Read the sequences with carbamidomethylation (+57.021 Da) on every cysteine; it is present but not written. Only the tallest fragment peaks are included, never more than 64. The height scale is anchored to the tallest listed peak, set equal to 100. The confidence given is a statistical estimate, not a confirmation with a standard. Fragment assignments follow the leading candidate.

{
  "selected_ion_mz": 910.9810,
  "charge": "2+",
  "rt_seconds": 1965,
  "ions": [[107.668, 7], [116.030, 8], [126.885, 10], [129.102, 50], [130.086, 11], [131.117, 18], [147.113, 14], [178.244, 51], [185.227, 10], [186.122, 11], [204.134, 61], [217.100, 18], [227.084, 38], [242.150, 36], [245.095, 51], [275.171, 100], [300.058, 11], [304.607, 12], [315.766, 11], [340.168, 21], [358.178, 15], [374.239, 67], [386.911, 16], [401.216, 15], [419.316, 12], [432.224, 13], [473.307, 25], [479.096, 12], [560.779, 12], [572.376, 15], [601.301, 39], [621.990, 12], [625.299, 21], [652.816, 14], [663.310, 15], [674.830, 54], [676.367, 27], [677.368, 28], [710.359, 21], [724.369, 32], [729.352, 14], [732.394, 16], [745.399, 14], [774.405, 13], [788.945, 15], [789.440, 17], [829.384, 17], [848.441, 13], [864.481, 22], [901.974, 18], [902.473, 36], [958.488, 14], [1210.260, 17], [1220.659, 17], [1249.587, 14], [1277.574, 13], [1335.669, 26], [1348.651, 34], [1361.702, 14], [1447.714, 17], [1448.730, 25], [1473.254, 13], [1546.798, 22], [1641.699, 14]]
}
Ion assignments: 147.11 y1 +K, 204.13 y2 +G, 275.17 y3 +A, 374.24 y4 +V, 473.31 y5 +V, 572.38 y6 +V, 864.48 y8 +YE, 1220.66 y11 +NNK, 732.39 y13²⁺ +KD, 245.10 b2 +[Delta:H(2)C(2)]-MS, 358.18 b3 +I, 601.30 b5 +KD, 829.38 b7 +NN, 560.78 b9²⁺ +KY, 1249.59 b10 +E, 625.30 b10²⁺, 1348.65 b11 +V, 674.83 b11²⁺, 1447.71 b12 +V, 724.37 b12²⁺, 1546.80 b13 +V, 129.10 y1-H2O, 130.09 y1-NH3, 186.12 y2-H2O, 227.08 b2-H2O, 340.17 b3-H2O, 217.10 a2, 901.97 p-H2O²⁺, 902.47 p-NH3²⁺, 1448.73 b12+i
Match: [Delta:H(2)C(2)]-MSIKDNNKYEVVVAGK, 65%

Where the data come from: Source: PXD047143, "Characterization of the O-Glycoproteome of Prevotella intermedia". The sample material stems from Prevotella intermedia ATCC 25611 = DSM 20706. Recorded for this sample: strain: ATCC 25611. Proteins were digested with trypsin. Acquired on Orbitrap Fusion Lumos.